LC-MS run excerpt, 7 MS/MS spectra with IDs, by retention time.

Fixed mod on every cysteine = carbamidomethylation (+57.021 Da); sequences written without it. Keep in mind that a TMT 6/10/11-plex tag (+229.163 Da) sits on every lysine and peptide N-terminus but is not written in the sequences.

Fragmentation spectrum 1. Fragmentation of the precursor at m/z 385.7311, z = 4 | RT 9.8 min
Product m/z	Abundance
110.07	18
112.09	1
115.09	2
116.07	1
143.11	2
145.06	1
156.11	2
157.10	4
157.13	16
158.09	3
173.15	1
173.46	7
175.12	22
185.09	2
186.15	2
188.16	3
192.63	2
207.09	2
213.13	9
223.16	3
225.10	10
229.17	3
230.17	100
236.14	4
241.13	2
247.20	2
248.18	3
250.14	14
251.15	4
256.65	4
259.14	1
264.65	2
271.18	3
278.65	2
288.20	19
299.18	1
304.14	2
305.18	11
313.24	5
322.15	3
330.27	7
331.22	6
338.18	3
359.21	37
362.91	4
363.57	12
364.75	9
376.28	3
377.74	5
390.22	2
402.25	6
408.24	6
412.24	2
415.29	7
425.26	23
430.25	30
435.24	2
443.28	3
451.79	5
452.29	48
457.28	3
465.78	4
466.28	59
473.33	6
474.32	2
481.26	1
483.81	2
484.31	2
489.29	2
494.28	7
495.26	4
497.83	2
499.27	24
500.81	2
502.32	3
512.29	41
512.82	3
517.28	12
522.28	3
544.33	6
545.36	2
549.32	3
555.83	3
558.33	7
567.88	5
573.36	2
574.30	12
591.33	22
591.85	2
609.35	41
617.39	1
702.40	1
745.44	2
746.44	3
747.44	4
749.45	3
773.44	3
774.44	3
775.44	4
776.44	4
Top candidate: EASGKPSHLR, 99%
Mods: only the fixed ones
Molecular formula: C61[13C]8H116N18[15N]2O19
Calculated mass: 1538.8935 Da
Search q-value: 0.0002
Assigned peaks:
| m/z | ion |
|---|---|
| 110.07 | imm H |
| 112.09 | imm R-NH3 |
| 145.06 | internal-SG |
| 157.10 | internal-PS-CO |
| 158.09 | y1-NH3 |
| 175.12 | y1 |
| 185.09 | internal-PS |
| 207.09 | internal-SH-H2O |
| 213.13 | y3++ |
| 223.16 | internal-HL-CO |
| 225.10 | internal-SH |
| 230.17 | intact tag |
| 251.15 | internal-HL |
| 256.65 | y4++ |
| 271.18 | y2-NH3 |
| 288.20 | y2 |
| 304.14 | internal-PSH-H2O |
| 305.18 | y5++ |
| 322.15 | internal-PSH |
| 331.22 | a1 |
| 338.18 | internal-SHL |
| 359.21 | b1 |
| 402.25 | a2 |
| 408.24 | y3-NH3 |
| 412.24 | b2-H2O |
| 415.29 | internal-GK |
| 425.26 | y3 |
| 430.25 | b2 |
| 435.24 | internal-PSHL |
| 457.28 | b5-H2O++ |
| 466.28 | b5++ |
| 483.81 | y6++ |
| 484.31 | internal-SGK-H2O |
| 489.29 | a3 |
| 494.28 | y4-H2O |
| 495.26 | y4-NH3 |
| 499.27 | b3-H2O |
| 502.32 | internal-SGK |
| 512.29 | y4 |
| 517.28 | b3 |
| 549.32 | b7-H2O++ |
| 555.83 | y8++ |
| 558.33 | b7++ |
| 573.36 | internal-ASGK |
| 574.30 | b4 |
| 591.33 | y5-H2O |
| 609.35 | y5 |

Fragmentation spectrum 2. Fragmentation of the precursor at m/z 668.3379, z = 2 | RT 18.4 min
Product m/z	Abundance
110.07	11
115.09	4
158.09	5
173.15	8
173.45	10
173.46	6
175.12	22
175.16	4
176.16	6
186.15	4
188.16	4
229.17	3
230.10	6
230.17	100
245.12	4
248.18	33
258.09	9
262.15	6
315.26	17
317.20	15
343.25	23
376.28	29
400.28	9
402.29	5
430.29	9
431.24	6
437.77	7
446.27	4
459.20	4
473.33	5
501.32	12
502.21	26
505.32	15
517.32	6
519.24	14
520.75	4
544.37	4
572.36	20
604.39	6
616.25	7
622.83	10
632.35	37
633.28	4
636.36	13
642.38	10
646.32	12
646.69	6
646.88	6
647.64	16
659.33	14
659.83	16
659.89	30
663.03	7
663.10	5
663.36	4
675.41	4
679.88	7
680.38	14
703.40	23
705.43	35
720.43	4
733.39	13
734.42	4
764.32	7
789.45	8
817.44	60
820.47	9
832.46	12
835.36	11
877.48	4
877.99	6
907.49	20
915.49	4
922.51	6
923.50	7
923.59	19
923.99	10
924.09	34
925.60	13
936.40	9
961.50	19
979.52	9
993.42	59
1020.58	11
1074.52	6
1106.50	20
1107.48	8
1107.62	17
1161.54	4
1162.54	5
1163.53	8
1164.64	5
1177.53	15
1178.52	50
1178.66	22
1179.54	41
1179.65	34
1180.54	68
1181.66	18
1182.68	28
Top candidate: LGTAMNPCSR, 99%
Mods: only the fixed ones
Molecular formula: C51[13C]4H95N16[15N]O17S2
Calculated mass: 1334.6638 Da
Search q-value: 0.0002
Assigned peaks:
| m/z | ion |
|---|---|
| 158.09 | y1-NH3 |
| 175.12 | y1 |
| 230.17 | intact tag |
| 245.12 | y2-NH3 |
| 262.15 | y2 |
| 315.26 | a1 |
| 343.25 | b1 |
| 400.28 | b2 |
| 473.33 | a3 |
| 501.32 | b3 |
| 502.21 | y4-NH3 |
| 519.24 | y4 |
| 544.37 | a4 |
| 572.36 | b4 |
| 616.25 | y5-NH3 |
| 633.28 | y5 |
| 659.33 | prec-H2O++ |
| 659.83 | prec-NH3++ |
| 675.41 | a5 |
| 703.40 | b5 |
| 764.32 | y6 |
| 789.45 | a6 |
| 817.44 | b6 |
| 835.36 | y7 |
| 936.40 | y8 |
| 993.42 | y9 |
| 1074.52 | b8 |
Another precursor seems to contribute: SLSDTVEK (2+, m/z 668.89): y1 376.28, b2 430.29, y2 505.32, b3 517.32, y3 604.39, b4 632.35, y4 705.43, b5 733.39, y5 820.47, b6 832.46, y6 907.49, b7 961.50, y7 1020.58

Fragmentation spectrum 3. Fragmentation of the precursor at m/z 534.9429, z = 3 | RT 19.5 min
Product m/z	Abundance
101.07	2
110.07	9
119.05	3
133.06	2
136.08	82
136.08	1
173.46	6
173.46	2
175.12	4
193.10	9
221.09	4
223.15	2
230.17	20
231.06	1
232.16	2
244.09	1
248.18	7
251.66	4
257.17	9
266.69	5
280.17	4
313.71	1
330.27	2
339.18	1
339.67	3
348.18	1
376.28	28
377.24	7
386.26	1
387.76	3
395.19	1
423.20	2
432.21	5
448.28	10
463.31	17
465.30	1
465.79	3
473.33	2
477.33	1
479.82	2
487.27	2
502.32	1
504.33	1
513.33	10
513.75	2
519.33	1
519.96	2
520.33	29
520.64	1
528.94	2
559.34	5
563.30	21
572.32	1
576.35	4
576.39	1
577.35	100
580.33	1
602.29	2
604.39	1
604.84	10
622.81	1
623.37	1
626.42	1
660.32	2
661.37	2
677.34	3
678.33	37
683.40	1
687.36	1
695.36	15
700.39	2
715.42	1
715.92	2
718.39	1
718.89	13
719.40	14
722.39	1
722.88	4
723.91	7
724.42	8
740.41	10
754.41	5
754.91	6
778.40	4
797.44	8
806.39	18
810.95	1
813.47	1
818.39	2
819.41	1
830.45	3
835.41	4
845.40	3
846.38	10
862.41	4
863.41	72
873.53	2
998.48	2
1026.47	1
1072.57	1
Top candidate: FADDQGYGGSK, 99%
Mods: only the fixed ones
Molecular formula: C65[13C]8H109N15[15N]2O23
Calculated mass: 1601.8091 Da
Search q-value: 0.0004
Assigned peaks:
| m/z | ion |
|---|---|
| 101.07 | imm Q |
| 136.08 | imm Y |
| 193.10 | internal-GY-CO |
| 221.09 | internal-GY |
| 223.15 | y2-H2O++ |
| 230.17 | intact tag |
| 231.06 | internal-DD |
| 232.16 | y2++ |
| 244.09 | internal-DQ |
| 251.66 | y3-H2O++ |
| 280.17 | y4-H2O++ |
| 376.28 | y1 |
| 377.24 | b1 |
| 448.28 | b2 |
| 463.31 | y2 |
| 502.32 | y3-H2O |
| 520.33 | y3 |
| 528.94 | prec-H2O+++ |
| 559.34 | y4-H2O |
| 563.30 | b3 |
| 577.35 | y4 |
| 660.32 | b4-H2O |
| 678.33 | b4 |
| 740.41 | y5 |
| 778.40 | a5 |
| 797.44 | y6 |
| 806.39 | b5 |
| 835.41 | a6 |
| 845.40 | b6-H2O |
| 846.38 | b6-NH3 |
| 863.41 | b6 |
| 998.48 | a7 |
| 1026.47 | b7 |

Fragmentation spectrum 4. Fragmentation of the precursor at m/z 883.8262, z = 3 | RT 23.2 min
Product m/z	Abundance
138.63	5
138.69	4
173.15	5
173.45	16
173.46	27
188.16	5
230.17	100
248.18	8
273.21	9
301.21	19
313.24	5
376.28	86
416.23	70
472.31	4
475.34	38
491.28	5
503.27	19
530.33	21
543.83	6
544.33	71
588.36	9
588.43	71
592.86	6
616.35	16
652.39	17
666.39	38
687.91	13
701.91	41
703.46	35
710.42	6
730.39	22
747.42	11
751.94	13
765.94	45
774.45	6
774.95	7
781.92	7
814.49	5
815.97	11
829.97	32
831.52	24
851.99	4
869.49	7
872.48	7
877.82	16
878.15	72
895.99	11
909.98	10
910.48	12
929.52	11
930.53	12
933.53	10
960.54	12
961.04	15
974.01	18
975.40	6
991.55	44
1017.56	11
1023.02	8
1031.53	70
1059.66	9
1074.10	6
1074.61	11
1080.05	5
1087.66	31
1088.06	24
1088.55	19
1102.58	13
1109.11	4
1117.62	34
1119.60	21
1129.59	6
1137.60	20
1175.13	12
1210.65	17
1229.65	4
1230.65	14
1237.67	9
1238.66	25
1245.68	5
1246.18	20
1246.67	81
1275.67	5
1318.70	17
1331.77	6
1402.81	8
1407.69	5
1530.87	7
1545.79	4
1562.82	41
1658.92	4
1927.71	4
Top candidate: ADSINKPFAQQCQDLVK, 99%
Mods: only the fixed ones
Molecular formula: C108[13C]12H196N27[15N]3O34S
Calculated mass: 2648.4565 Da
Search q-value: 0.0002
Assigned peaks:
| m/z | ion |
|---|---|
| 230.17 | intact tag |
| 273.21 | a1 |
| 301.21 | b1 |
| 376.28 | y1 |
| 416.23 | b2 |
| 472.31 | internal-NK |
| 475.34 | y2 |
| 503.27 | b3 |
| 544.33 | b6++ |
| 588.43 | y3 |
| 592.86 | b7++ |
| 616.35 | b4 |
| 666.39 | b8++ |
| 701.91 | b9++ |
| 703.46 | y4 |
| 730.39 | b5 |
| 765.94 | b10++ |
| 781.92 | y11++ |
| 814.49 | y5-NH3 |
| 829.97 | b11++ |
| 831.52 | y5 |
| 877.82 | prec-H2O+++ |
| 878.15 | prec-NH3+++ |
| 909.98 | b12++ |
| 910.48 | b12++ iso1 |
| 960.54 | y12++ |
| 961.04 | y12++ iso1 |
| 974.01 | b13++ |
| 991.55 | y6 |
| 1017.56 | y13++ |
| 1023.02 | b14-NH3++ |
| 1031.53 | b14++ |
| 1059.66 | a6 |
| 1074.10 | y14++ |
| 1087.66 | b6 |
| 1088.06 | b15++ |
| 1102.58 | y7-NH3 |
| 1109.11 | y15-NH3++ |
| 1117.62 | y15++ |
| 1119.60 | y7 |
| 1137.60 | b16++ |
| 1175.13 | y16++ |
| 1229.65 | y8-H2O |
| 1318.70 | y9 |
| 1331.77 | b8 |
| 1402.81 | b9 |
| 1530.87 | b10 |
| 1545.79 | y11-NH3 |
| 1562.82 | y11 |
| 1658.92 | b11 |

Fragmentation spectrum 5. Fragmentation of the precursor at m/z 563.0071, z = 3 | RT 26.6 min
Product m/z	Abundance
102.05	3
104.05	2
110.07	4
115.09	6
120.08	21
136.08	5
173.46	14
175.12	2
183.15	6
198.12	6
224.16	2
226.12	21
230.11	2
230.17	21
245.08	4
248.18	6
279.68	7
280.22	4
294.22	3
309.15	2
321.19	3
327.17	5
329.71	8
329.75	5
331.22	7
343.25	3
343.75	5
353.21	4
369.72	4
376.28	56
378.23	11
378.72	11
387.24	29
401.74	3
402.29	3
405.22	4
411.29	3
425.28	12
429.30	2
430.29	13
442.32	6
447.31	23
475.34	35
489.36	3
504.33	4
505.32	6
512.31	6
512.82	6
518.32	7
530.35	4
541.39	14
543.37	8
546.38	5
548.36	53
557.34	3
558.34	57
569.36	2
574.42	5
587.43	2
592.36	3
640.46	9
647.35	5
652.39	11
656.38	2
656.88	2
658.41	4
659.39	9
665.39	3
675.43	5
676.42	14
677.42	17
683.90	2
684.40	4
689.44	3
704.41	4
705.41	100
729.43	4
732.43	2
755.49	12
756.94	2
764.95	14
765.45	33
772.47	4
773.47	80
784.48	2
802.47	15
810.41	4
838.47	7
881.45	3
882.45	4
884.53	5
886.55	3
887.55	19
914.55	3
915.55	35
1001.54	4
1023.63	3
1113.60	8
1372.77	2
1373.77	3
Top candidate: LVVVDENDVVK, 90%
Mods: only the fixed ones
Molecular formula: C70[13C]8H133N15[15N]2O23
Calculated mass: 1685.9969 Da
Assigned peaks:
| m/z | ion |
|---|---|
| 102.05 | imm E |
| 230.17 | intact tag |
| 343.25 | b1 |
| 376.28 | y1 |
| 442.32 | b2 |
| 475.34 | y2 |
| 541.39 | b3 |
| 574.42 | y3 |
| 640.46 | b4 |
| 689.44 | y4 |
| 755.49 | b5 |
| 884.53 | b6 |
| 1113.60 | b8 |

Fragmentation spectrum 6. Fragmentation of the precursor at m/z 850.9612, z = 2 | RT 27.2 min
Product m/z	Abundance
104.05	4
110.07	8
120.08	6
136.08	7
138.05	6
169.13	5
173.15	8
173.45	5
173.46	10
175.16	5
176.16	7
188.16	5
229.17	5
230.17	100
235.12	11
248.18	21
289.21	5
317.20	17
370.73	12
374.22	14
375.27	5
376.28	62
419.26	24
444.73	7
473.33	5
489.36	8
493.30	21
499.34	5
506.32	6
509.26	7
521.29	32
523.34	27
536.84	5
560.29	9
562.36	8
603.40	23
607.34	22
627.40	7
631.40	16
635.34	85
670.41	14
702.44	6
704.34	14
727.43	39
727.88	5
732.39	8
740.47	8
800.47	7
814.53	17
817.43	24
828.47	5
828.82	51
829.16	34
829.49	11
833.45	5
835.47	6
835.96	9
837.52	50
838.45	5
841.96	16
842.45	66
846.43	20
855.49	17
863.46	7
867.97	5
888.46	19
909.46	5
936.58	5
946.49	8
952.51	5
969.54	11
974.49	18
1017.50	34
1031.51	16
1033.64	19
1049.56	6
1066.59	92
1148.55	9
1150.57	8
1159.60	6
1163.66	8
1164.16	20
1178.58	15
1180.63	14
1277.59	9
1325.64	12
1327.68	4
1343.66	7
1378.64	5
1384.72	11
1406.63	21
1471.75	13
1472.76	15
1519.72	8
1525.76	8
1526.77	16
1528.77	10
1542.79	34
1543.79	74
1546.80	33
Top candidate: SGFNPNQGFFK, 99%
Mods: only the fixed ones
Molecular formula: C74[13C]8H119N17[15N]2O20
Calculated mass: 1699.9088 Da
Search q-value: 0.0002
Assigned peaks:
| m/z | ion |
|---|---|
| 120.08 | imm F |
| 230.17 | intact tag |
| 289.21 | a1 |
| 317.20 | b1 |
| 374.22 | b2 |
| 376.28 | y1 |
| 493.30 | a3 |
| 506.32 | y2-NH3 |
| 521.29 | b3 |
| 523.34 | y2 |
| 607.34 | a4 |
| 635.34 | b4 |
| 670.41 | y3 |
| 727.43 | y4 |
| 732.39 | b5 |
| 841.96 | prec-H2O++ |
| 842.45 | prec-NH3++ |
| 846.43 | b6 |
| 855.49 | y5 |
| 946.49 | a7 |
| 952.51 | y6-NH3 |
| 969.54 | y6 |
| 974.49 | b7 |
| 1031.51 | b8 |
| 1049.56 | y7-NH3 |
| 1066.59 | y7 |
| 1178.58 | b9 |
| 1180.63 | y8 |
| 1325.64 | b10 |
| 1384.72 | y10 |

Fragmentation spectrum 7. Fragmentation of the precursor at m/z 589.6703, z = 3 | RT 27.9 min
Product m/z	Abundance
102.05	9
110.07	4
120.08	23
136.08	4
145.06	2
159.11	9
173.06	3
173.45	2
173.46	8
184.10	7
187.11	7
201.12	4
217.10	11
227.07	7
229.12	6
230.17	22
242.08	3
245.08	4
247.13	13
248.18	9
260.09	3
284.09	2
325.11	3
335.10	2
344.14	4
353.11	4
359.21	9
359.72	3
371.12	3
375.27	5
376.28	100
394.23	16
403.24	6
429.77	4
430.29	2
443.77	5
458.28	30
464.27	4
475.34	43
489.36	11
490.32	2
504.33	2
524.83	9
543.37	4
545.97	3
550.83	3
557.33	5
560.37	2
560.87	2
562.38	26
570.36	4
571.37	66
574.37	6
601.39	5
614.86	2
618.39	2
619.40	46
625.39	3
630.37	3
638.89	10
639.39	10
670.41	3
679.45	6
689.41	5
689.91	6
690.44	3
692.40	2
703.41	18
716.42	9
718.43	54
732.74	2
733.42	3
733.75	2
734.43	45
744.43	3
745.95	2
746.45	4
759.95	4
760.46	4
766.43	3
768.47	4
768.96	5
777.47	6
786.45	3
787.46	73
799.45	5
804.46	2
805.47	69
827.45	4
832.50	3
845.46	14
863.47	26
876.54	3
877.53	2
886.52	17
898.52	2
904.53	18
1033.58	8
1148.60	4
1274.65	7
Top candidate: EVIFSVEDGSVK, 99%
Mods: only the fixed ones
Molecular formula: C74[13C]8H133N15[15N]2O25
Calculated mass: 1765.9868 Da
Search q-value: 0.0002
Assigned peaks:
| m/z | ion |
|---|---|
| 102.05 | imm E |
| 120.08 | imm F |
| 145.06 | internal-GS |
| 159.11 | internal-SV-CO |
| 173.06 | internal-DG |
| 187.11 | internal-SV |
| 201.12 | internal-VE-CO |
| 227.07 | internal-ED-H2O |
| 229.12 | internal-VE |
| 230.17 | intact tag |
| 242.08 | internal-DGS-H2O |
| 245.08 | internal-ED |
| 260.09 | internal-DGS |
| 344.14 | internal-VED |
| 359.21 | b1 |
| 376.28 | y1 |
| 430.29 | a2 |
| 458.28 | b2 |
| 475.34 | y2 |
| 543.37 | a3 |
| 562.38 | y3 |
| 571.37 | b3 |
| 601.39 | y4-H2O |
| 619.40 | y4 |
| 690.44 | a4 |
| 716.42 | y5-H2O |
| 718.43 | b4 |
| 734.43 | y5 |
| 777.47 | a5 |
| 787.46 | b5-H2O |
| 805.47 | b5 |
| 845.46 | y6-H2O |
| 863.47 | y6 |
| 876.54 | a6 |
| 886.52 | b6-H2O |
| 904.53 | b6 |
| 1033.58 | b7 |
| 1148.60 | b8 |
| 1274.65 | b10-H2O |

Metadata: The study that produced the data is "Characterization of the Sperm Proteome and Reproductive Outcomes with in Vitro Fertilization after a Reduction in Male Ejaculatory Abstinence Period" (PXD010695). Species sampled: Homo sapiens. Conditions of this sample: material: sperm from semen; clinical group: normal. The peptides result from digestion with trypsin. Instrument: Orbitrap Fusion; fragmentation: HCD.